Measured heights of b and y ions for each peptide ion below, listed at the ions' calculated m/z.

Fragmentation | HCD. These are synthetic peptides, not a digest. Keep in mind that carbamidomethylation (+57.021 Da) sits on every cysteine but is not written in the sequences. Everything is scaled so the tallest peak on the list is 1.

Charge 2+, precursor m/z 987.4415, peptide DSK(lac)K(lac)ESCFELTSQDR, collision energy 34
-----
175.12,0.75 "y1"
203.07,0.08 "b2"
290.15,0.17 "y2"
403.18,0.83 "b3"
418.20,0.17 "y3"
505.24,0.80 "y4"
603.30,0.28 "b4"
606.28,1.00 "y5"
719.37,0.63 "y6"
848.41,0.36 "y7"
995.48,0.51 "y8"
-----

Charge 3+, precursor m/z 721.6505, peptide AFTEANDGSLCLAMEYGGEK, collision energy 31
-----
147.11,0.61 "y1"
219.11,0.24 "b2"
276.16,0.26 "y2"
320.16,0.05 "b3"
333.18,0.20 "y3"
390.20,0.60 "y4"
449.20,0.04 "b4"
499.24,0.06 "y9^2"
553.26,0.53 "y5"
579.25,0.07 "y10^2"
634.28,0.03 "b6"
682.30,0.40 "y6"
813.34,1.00 "y7"
857.87,0.11 "y16^2"
884.38,1.00 "y8"
893.36,0.22 "b9"
997.47,0.39 "y9"
1006.45,0.03 "b10"
1157.50,0.15 "y10"
1166.48,0.04 "b11"
1279.56,0.04 "b12"
1414.63,0.01 "y13"
-----

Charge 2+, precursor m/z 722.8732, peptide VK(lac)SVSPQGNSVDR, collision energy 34
-----
175.12,0.21 "y1"
290.15,0.02 "y2"
300.19,0.44 "b2"
387.22,0.27 "b3"
389.21,0.02 "y3"
436.71,0.05 "y8^2"
476.25,0.04 "y4"
480.23,0.02 "y9^2"
486.29,0.01 "b4"
590.29,0.01 "y5"
647.31,0.09 "y6"
673.34,0.01 "y12^2"
775.37,0.03 "y7"
872.42,0.72 "y8"
959.45,0.60 "y9"
1058.52,0.26 "y10"
1145.55,1.00 "y11"
1345.67,0.01 "y12"
-----

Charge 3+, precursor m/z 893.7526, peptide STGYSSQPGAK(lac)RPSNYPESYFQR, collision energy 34
-----
175.12,0.14 "y1"
189.09,0.06 "b2"
246.11,0.05 "b3"
409.17,0.02 "b4"
463.72,0.02 "y7^2"
700.34,0.07 "y5"
772.37,0.04 "y12^2"
829.38,0.02 "y6"
872.43,0.06 "y13^2"
877.41,0.05 "b16^2"
907.94,0.02 "y14^2"
926.44,0.11 "y7"
936.46,0.05 "y15^2"
984.98,1.00 "y16^2"
1049.01,0.05 "y17^2"
1089.50,0.02 "y8"
1092.53,0.19 "y18^2"
1136.04,0.29 "y19^2"
1136.52,0.41 "b11"
1203.54,0.02 "y9"
1217.57,0.03 "y20^2"
1246.09,0.10 "y21^2"
1387.63,0.10 "y11"
-----

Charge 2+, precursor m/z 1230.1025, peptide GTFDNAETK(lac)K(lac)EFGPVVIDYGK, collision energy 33
-----
147.11,0.28 "y1"
204.13,0.65 "y2"
367.20,0.80 "y3"
482.22,1.00 "y4"
595.31,0.74 "y5"
694.38,0.45 "y6"
890.50,0.51 "y8"
947.52,0.56 "y9"
1094.59,0.45 "y10"
1223.63,0.34 "y11"
1423.75,0.26 "y12"
1623.86,0.18 "y13"
1724.91,0.19 "y14"
-----